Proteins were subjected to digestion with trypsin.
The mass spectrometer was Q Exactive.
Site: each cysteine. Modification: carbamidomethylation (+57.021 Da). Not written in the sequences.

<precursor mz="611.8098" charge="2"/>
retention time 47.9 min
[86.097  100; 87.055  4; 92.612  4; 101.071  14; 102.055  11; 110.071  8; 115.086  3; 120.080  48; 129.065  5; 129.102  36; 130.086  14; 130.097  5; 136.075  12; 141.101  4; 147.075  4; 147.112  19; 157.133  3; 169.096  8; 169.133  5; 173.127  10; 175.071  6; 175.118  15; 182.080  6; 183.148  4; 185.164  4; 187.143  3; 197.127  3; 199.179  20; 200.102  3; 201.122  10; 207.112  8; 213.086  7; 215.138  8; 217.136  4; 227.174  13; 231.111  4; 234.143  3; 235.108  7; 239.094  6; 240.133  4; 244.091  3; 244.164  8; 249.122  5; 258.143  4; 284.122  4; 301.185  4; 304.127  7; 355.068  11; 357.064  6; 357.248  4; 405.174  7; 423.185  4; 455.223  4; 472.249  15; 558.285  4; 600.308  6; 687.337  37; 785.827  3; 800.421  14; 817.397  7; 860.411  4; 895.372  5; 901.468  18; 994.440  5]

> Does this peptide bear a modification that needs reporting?
No, none to report.

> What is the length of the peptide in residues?
11 residues long.

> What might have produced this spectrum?
SSFTLSQPAER
How sure: very high, 99%

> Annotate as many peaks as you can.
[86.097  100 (imm(L/I)); 87.055  4 (unassigned); 92.612  4 (unassigned); 101.071  14 (imm(Q)); 102.055  11 (imm(E)); 110.071  8 (unassigned); 115.086  3 (unassigned); 120.080  48 (imm(F)); 129.065  5 (unassigned); 129.102  36 (unassigned); 130.086  14 (unassigned); 130.097  5 (unassigned); 136.075  12 (unassigned); 141.101  4 (PA-CO internal); 147.075  4 (a2); 147.112  19 (unassigned); 157.133  3 (unassigned); 169.096  8 (PA internal); 169.133  5 (unassigned); 173.127  10 (LS-CO internal); 175.071  6 (b2); 175.118  15 (y1); 182.080  6 (unassigned); 183.148  4 (unassigned); 185.164  4 (unassigned); 187.143  3 (TL-CO internal); 197.127  3 (TL-H2O internal); 199.179  20 (unassigned); 200.102  3 (unassigned); 201.122  10 (LS internal); 207.112  8 (SF-CO internal); 213.086  7 (unassigned); 215.138  8 (TL internal); 217.136  4 (unassigned); 227.174  13 (unassigned); 231.111  4 (FT-H2O internal); 234.143  3 (unassigned); 235.108  7 (SF internal); 239.094  6 (unassigned); 240.133  4 (unassigned); 244.091  3 (unassigned); 244.164  8 (unassigned); 249.122  5 (FT internal); 258.143  4 (unassigned); 284.122  4 (unassigned); 301.185  4 (unassigned); 304.127  7 (b3-H2O); 355.068  11 (unassigned); 357.064  6 (unassigned); 357.248  4 (unassigned); 405.174  7 (b4-H2O); 423.185  4 (b4); 455.223  4 (y4-NH3); 472.249  15 (y4); 558.285  4 (unassigned); 600.308  6 (y5); 687.337  37 (y6); 785.827  3 (unassigned); 800.421  14 (y7); 817.397  7 (unassigned); 860.411  4 (unassigned); 895.372  5 (unassigned); 901.468  18 (y8); 994.440  5 (unassigned)]

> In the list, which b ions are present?
b2 and b4.